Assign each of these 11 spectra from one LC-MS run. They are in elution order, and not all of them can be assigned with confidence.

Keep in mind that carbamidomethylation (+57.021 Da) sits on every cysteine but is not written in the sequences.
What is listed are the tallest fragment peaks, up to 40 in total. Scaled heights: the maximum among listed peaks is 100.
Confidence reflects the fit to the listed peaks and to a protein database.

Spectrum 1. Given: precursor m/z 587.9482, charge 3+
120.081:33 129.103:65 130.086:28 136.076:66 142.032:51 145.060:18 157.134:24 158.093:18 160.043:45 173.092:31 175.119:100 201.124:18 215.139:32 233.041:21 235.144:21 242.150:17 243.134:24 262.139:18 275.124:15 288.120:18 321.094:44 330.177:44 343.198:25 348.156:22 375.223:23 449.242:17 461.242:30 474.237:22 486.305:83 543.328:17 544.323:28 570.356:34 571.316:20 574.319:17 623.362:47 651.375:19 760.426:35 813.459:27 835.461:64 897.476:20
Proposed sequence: SGN(+0.98)FNNMVHHHPITR [35%] or SGNFNN(+0.98)MVHHHPITR [20%] or SGNFN(+0.98)NMVHHHPITR [20%] or SGNFNNMVHHHPITR isolated at M+1 [10%]
Either deamidation, or the instrument picked a heavier isotope.
Fragment ions (first sequence): 120.081 imm(F) | 145.060 b2 | 158.093 y1-17 | 175.119 y1 | 235.144 y4-17^2 | 449.242 y7^2 | 486.305 y4 | 623.362 y5 | 760.426 y6 | 897.476 y7

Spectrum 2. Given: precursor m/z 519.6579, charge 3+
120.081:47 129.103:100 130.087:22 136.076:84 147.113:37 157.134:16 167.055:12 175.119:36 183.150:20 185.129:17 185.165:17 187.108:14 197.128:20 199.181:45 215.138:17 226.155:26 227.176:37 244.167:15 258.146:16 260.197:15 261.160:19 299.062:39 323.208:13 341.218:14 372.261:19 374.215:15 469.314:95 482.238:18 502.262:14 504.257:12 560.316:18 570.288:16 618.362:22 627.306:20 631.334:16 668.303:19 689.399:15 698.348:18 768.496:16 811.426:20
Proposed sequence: KVINYAVSVIPPKK isolated at M+1 [90%]
Intensity explained: 42%
Cleavages seen: 6 of 13
Fragment ions: 129.103 y1-18 | 130.087 y1-17 | 136.076 imm(Y) | 147.113 y1 | 258.146 internal AVS | 323.208 internal PPK | 372.261 y3 | 469.314 y4 | 618.362 b5 | 689.399 b6 | 768.496 y7

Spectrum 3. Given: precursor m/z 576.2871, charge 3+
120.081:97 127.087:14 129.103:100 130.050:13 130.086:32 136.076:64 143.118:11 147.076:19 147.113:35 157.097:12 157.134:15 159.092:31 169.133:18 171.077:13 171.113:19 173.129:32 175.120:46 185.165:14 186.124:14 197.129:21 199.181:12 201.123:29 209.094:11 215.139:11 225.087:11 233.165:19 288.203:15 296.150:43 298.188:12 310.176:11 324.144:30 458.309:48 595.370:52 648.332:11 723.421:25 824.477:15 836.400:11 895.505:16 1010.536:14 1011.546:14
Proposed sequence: HWSTGFDATQHGILR isolated at M+1 [99%]
Intensity explained: 47%
Cleavages seen: 9 of 14
Fragment ions: 120.081 imm(F) | 143.118 internal GI-28 | 159.092 imm(W) | 171.113 internal GI | 175.120 y1 | 288.203 y2 | 296.150 a2 | 298.188 y5^2 | 324.144 b2 | 458.309 y4 | 595.370 y5 | 723.421 y6 | 824.477 y7 | 895.505 y8 | 1010.536 y9 | 1011.546 y9 isotope

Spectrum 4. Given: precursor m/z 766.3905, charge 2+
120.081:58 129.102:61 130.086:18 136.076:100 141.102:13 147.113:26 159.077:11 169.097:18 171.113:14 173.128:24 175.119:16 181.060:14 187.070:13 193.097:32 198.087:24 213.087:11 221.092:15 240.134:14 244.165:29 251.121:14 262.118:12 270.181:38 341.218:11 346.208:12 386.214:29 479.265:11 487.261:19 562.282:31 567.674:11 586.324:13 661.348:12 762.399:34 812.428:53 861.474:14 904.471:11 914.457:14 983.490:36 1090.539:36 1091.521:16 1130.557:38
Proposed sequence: VGIMFGNPEVTPGGR isolated at M+1 [99%]
Intensity explained: 37%
Cleavages seen: 8 of 14
Fragment ions: 120.081 imm(F) | 129.102 a2 | 175.119 y1 | 270.181 b3 | 386.214 y4 | 487.261 y5 | 586.324 y6 | 812.428 y8 | 983.490 y10 | 1130.557 y11

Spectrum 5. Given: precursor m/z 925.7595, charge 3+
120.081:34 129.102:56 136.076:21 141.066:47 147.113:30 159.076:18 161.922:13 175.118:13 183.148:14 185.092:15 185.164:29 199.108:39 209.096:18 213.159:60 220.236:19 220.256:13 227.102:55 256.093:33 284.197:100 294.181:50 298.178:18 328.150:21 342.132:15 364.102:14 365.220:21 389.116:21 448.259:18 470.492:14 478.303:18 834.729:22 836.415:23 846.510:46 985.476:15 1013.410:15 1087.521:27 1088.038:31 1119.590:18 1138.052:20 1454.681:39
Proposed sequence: GTDPETGEETDRPADDNQPLSALAFK isolated at M+1 [90%]
Intensity explained: 44%
Cleavages seen: 9 of 25
Fragment ions: 120.081 imm(F) | 129.102 y1-18 | 141.066 b2-18 | 147.113 y1 | 159.076 b2 | 256.093 b3-18 | 294.181 y2 | 298.178 internal PLS | 328.150 internal PET | 342.132 internal DPE | 365.220 y3 | 478.303 y4 | 846.510 y8 | 985.476 y18-18^2 | 1013.410 b19^2 | 1087.521 y20^2 | 1138.052 y21^2

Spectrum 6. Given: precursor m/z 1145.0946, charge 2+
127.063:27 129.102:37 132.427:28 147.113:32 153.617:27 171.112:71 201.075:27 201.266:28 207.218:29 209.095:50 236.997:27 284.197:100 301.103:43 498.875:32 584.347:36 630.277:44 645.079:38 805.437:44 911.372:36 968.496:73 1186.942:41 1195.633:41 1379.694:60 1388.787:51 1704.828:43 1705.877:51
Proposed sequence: AVIVNSPNNPSGAVYSEDTILK isolated at M+1 [90%]
Intensity explained: 48%
Cleavages seen: 8 of 21
Fragment ions: 129.102 y1-18 | 147.113 y1 | 171.112 b2 | 284.197 b3 | 584.347 b6 | 805.437 y7 | 968.496 y8 | 1195.633 y11 | 1379.694 y13 | 1704.828 y16

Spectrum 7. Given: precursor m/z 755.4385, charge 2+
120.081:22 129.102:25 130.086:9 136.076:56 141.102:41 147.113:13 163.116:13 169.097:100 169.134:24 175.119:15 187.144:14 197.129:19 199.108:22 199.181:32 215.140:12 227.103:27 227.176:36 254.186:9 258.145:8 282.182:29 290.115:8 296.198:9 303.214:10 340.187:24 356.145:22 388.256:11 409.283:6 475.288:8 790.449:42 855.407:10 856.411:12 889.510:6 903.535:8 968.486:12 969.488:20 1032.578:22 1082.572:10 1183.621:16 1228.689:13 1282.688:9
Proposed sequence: ILVTLLHEMQRR isolated at M+1 [99%]
Intensity explained: 22%
Cleavages seen: 6 of 11
Fragment ions: 175.119 y1 | 199.181 a2 | 227.176 b2 | 409.283 b4-18 | 856.411 y6 | 969.488 y7 | 1032.578 b9-18 | 1082.572 y8 | 1183.621 y9 | 1282.688 y10

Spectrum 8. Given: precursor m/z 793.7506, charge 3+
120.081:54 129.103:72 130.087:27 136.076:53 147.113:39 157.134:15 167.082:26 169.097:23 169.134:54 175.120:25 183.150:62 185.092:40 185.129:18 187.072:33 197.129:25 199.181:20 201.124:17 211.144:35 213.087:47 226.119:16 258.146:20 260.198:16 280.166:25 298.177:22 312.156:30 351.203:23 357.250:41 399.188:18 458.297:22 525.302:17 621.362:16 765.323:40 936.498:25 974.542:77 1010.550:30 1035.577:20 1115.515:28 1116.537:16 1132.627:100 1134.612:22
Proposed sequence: NKFEDMPIGTIPVDSIYTPIK isolated at M+1 [90%]
Intensity explained: 47%
Cleavages seen: 9 of 20
Fragment ions: 120.081 imm(F) | 129.103 y1-18 | 130.087 y1-17 | 136.076 imm(Y) | 147.113 y1 | 226.119 b2-17 | 260.198 y2 | 312.156 internal PVD | 357.250 y3 | 399.188 internal PVDS | 458.297 y4 | 621.362 y5 | 765.323 b6 | 936.498 y8 | 1035.577 y9 | 1115.515 b10-18 | 1132.627 y10

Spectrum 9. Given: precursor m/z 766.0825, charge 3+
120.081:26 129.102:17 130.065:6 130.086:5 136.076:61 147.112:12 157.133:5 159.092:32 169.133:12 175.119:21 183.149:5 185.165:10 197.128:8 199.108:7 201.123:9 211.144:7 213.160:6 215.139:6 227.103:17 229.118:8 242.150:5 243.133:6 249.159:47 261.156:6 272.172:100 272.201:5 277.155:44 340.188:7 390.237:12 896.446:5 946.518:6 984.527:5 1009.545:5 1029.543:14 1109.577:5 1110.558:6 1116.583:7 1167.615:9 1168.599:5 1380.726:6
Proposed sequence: IYLVSPEIAAASALTGHITDPR isolated at M+1 [90%]
Intensity explained: 63%
Cleavages seen: 7 of 21
Fragment ions: 136.076 imm(Y) | 175.119 y1 | 185.165 internal LV-28 | 197.128 internal LT-18 | 199.108 internal PE-28 | 213.160 internal LV | 215.139 internal LT | 227.103 internal PE | 243.133 internal EI | 249.159 a2 | 272.172 y2 | 277.155 b2 | 340.188 internal PEI | 390.237 b3 | 1009.545 y9 | 1167.615 y11 | 1380.726 y14

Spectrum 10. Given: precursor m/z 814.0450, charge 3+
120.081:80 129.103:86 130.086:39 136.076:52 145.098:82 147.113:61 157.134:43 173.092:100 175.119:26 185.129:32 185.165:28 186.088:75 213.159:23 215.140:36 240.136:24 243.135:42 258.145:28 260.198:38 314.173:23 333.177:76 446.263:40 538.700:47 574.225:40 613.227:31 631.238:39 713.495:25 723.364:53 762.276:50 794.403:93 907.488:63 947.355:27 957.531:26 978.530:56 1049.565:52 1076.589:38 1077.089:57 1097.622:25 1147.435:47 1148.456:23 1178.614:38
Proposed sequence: M(+15.99)HCSVMGQEALEAALANYLGEK isolated at M+2 [98%]
Intensity explained: 68%
Cleavages seen: 14 of 21
Fragment ions: 129.103 y1-18 | 130.086 y1-17 | 136.076 imm(Y) | 147.113 y1 | 157.134 internal AL-28 | 185.129 internal AL | 186.088 internal GQ | 215.140 internal LE-28 | 243.135 internal LE | 258.145 y2-18 | 314.173 internal EAL | 333.177 y3 | 446.263 y4 | 538.700 b9^2 | 574.225 b10^2 | 613.227 b5-18 | 631.238 b5 | 723.364 y6 | 762.276 b6 | 794.403 y7 | 907.488 y8 | 947.355 b8 | 978.530 y9 | 1049.565 y10 | 1147.435 b10 | 1178.614 y11

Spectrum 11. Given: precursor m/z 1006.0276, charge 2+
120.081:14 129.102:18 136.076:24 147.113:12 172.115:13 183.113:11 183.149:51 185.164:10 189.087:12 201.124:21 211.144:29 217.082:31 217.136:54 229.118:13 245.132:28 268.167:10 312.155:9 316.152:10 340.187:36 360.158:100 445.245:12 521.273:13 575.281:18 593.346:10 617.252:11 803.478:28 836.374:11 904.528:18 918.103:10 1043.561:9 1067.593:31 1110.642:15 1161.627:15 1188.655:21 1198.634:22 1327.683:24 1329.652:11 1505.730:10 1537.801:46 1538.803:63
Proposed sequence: MLDIPIEMYTPIFAISR isolated at M+1 [99%]
Intensity explained: 69%
Cleavages seen: 9 of 16
Fragment ions: 120.081 imm(F) | 136.076 imm(Y) | 183.113 internal IS-18 | 183.149 internal IP-28 | 201.124 internal IS | 211.144 internal IP | 217.136 a2 | 229.118 internal LD | 245.132 b2 | 340.187 internal PIE | 360.158 b3 | 593.346 y5 | 803.478 y7 | 904.528 y8 | 1067.593 y9 | 1198.634 y10 | 1327.683 y11 | 1537.801 y13 | 1538.803 y13 isotope

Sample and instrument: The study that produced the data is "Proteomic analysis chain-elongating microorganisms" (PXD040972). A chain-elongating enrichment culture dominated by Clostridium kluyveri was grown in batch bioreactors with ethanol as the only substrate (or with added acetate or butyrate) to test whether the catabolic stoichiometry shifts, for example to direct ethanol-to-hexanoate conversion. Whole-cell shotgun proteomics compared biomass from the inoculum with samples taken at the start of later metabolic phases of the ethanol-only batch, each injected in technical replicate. The sample: organism: Clostridium kluyveri-dominated enrichment culture; material: cell pellet; medium: mineral medium. Digestion of the proteins employed trypsin. Acquisition: HCD on Q Exactive.